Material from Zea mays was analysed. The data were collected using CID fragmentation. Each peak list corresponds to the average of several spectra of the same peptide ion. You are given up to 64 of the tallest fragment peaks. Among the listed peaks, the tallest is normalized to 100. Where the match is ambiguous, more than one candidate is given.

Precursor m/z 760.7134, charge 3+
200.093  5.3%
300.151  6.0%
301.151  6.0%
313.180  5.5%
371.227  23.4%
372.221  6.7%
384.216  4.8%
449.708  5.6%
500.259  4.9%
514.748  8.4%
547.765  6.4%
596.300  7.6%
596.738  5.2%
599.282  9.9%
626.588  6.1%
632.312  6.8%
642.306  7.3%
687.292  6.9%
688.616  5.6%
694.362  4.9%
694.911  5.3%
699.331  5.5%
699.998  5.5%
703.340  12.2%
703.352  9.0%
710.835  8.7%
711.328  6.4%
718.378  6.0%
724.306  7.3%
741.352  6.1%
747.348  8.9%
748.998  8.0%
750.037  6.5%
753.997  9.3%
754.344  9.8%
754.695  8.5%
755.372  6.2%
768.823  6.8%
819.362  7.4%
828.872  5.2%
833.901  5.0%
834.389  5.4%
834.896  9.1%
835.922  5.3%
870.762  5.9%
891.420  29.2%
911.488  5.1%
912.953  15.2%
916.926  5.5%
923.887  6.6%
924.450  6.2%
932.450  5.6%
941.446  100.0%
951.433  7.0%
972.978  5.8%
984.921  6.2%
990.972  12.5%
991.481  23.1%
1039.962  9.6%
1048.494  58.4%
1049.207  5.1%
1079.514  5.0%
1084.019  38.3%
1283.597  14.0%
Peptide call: IADVTNFVHPGTPLDEEAAQR
Assignment confidence: secure
Backbone bonds with an ion: 9 of 20
Residues whose order the peaks leave open: F7-V8, P10-T12, P13-R21
Fragment assignments:
m/z 300.151: b3
m/z 500.259: b5
m/z 514.748: y9(2+)
m/z 596.300: b6-H2O
m/z 642.306: y12(2+)
m/z 699.331: y19(3+)
m/z 710.835: y13(2+)
m/z 711.328: y13(2+) 13C
m/z 754.695: p-H2O(3+)
m/z 833.901: y15(2+)
m/z 834.389: y15(2+) 13C
m/z 834.896: y15(2+) 13C2
m/z 932.450: y17-H2O(2+)
m/z 941.446: y17(2+)
m/z 990.972: y18(2+)
m/z 991.481: y18(2+) 13C
m/z 1039.962: y19-NH3(2+)
m/z 1048.494: y19(2+)
m/z 1084.019: y20(2+)
m/z 1283.597: y12